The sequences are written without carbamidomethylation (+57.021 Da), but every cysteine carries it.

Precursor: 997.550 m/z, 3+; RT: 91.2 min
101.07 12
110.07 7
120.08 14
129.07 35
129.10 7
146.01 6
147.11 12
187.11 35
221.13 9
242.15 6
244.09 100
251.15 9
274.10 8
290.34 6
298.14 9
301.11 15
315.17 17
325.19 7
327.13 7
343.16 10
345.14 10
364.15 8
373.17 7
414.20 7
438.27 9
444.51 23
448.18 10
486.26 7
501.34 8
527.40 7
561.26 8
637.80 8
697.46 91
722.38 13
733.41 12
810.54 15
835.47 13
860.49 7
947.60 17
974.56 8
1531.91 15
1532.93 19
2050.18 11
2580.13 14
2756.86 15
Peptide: GADVTDGAFGENLLVSGIDLVHLPVGAILK (confidence 0.90)
Elemental formula: C135H220N34O42; Calculated monoisotopic mass: 2989.6124 Da; Bond coverage: 9 of 29; Observed mass: 2989.628 Da; Order not fixed by the main ion series: G1-A2, T5-V15, S16-V21, P24-V25, G26-L29
Matched peaks: 244.09 (b3); 697.46 (y7); 187.11 (internal-VS); 129.07 (b2); 315.17 (a4); 947.60 (y9); 1531.91 (y15); 301.11 (internal-GEN); 810.54 (y8); 120.08 (immonium F); 101.07 (a2); 147.11 (y1); 343.16 (b4); 448.18 (internal-FGEN); 345.14 (internal-TDGA); 438.27 (internal-PVGAI); 251.15 (internal-HL); 274.10 (internal-TDG); 501.34 (y5); 129.10 (y1-H2O); 110.07 (immonium H); 373.17 (internal-VTDG); 414.20 (internal-GENL); 325.19 (internal-PVGA); 242.15 (internal-GAI)

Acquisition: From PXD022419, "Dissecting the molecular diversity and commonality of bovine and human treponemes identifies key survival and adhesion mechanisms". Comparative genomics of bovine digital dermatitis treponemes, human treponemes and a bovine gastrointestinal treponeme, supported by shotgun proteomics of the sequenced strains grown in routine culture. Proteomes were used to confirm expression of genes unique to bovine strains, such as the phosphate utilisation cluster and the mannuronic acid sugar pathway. Experimental condition: material: cell pellet. Proteolytic enzyme: trypsin. Source instrument: Q Exactive.